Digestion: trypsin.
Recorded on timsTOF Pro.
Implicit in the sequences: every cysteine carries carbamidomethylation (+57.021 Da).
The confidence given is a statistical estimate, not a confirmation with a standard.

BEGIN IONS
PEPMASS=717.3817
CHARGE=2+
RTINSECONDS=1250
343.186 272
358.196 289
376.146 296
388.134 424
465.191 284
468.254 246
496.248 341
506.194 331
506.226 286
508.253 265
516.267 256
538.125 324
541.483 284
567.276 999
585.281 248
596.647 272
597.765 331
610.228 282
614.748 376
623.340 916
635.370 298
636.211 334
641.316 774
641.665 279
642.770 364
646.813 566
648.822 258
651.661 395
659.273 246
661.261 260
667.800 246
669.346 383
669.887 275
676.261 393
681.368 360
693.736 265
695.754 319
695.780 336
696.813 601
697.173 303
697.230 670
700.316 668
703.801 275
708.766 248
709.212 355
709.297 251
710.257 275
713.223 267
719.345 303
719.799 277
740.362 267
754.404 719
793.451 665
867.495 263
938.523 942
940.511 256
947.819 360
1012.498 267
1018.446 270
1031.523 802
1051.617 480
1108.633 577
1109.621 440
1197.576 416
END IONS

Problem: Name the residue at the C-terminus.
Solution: The residue is lysine (K).

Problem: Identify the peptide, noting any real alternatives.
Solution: STHGLAILGPENPK
Conf.: 99%
Next best: none

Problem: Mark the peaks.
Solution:
a5	468.254
b5	496.248
y5-NH3	567.276
y12²⁺	623.340
y6	641.316
y7	754.404
b8	793.451
y8	867.495
y9	938.523
y10	1051.617
y11	1108.633

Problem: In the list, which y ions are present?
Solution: y6, y7, y8, y9, y10, y11 and y12.

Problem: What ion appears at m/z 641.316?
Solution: That peak, m/z 641.316, is y6: the last 6 residues (GPENPK), charge 1+.

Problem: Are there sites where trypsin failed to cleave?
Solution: None.